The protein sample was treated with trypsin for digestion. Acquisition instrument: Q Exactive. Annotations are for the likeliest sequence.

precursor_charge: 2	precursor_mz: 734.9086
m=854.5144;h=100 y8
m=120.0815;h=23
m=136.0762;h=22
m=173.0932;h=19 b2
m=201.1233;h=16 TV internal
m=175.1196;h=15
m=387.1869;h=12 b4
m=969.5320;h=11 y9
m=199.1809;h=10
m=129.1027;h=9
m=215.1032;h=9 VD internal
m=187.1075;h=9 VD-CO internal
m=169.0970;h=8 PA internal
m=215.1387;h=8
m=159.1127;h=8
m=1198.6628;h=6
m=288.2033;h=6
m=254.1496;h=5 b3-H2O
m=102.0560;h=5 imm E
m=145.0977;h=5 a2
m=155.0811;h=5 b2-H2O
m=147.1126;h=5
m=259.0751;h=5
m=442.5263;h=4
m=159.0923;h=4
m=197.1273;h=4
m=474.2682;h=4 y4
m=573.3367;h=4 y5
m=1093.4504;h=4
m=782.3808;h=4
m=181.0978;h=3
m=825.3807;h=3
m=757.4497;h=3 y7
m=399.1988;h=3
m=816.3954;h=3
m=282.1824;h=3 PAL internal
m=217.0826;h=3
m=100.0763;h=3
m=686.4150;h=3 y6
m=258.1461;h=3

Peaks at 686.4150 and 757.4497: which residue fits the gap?
Delta = 71.0347; match: alanine (A) (residue mass 71.0371).

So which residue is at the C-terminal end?
Glutamate, symbol E.

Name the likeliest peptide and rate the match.
- ATVDIDPALVLRGE (99%)

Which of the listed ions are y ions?
y4, y5, y6, y7, y8 and y9.

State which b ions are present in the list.
b2 and b4.

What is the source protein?
ABC3 transporter permease protein domain-containing protein (HMPREF9195_02237, A0AA87NPZ9, Treponema medium), residues 365 to 378.

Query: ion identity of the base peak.
The ion y8 gives the peak at m/z 854.5144; it corresponds to the last 8 residues (PALVLRGE), charge 1+.